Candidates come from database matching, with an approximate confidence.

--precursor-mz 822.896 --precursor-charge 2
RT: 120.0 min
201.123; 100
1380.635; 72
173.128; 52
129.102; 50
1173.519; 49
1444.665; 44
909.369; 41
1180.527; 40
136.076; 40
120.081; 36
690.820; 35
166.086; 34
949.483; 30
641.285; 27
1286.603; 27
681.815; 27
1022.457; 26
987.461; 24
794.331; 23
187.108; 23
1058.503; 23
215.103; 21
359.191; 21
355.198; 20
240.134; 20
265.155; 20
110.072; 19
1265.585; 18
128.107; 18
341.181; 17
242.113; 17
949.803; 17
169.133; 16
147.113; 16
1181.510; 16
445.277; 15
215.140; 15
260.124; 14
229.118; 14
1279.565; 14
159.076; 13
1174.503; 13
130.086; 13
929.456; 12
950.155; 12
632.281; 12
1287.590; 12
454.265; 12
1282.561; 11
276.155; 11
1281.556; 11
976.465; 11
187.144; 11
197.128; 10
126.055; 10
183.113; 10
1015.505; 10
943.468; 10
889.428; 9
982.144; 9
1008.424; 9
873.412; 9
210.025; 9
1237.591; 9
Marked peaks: 166.09: y1; 265.16: y2; 873.41: y7; 987.46: y8; 1058.50: y9; 1173.52: y10; 1286.60: y11; 1444.67: y13; 201.12: b2; 359.19: b4; 1015.51: b10; 1380.64: b13; 690.82: b13++; 183.11: b2-H2O; 240.13: b3-H2O; 341.18: b4-H2O; 454.27: b5-H2O; 681.82: b13-H2O++; 173.13: a2; 159.08: internal TG; 187.11: internal DV-CO; 187.14: internal TL-CO; 197.13: internal TL-H2O; 215.10: internal DV; 215.14: internal TL; 229.12: internal LD; 242.11: internal TGT-H2O; 260.12: internal TGT; 120.08: imm F; 136.08: imm Y
Ranked matches:
1. VTGTLDANRSSYDVF 0.99
Modified residues: none; Formula: C71H109N19O26; Share of listed intensity explained: 58%; Backbone bonds with an ion: 9 of 14; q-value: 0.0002; Protein match: Fascin (FSCN1, Q16658); Location: 400-414; Organism: Homo sapiens; Specificity: one end was not made by the enzyme; Stretches of unproven order: V1-T2, G3-T4, R9-S10, S11-D13

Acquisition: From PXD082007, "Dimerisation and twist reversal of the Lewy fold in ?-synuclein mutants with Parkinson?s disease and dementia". Sample from Homo sapiens. Sarkosyl-insoluble pellets dissolved in hexafluoroisopropanol, dried, reduced/alkylated in urea, digested with Lys-C then trypsin, desalted on C18/Poros R3 stage tips; label-free LC-MS/MS on Q Exactive Plus Orbitrap. Sample details: material: brain; extract: sarkosyl-insoluble fraction; method: label-free LC-MS/MS, Q Exactive Plus. Proteolytic enzyme: trypsin. Precursors were fragmented using HCD.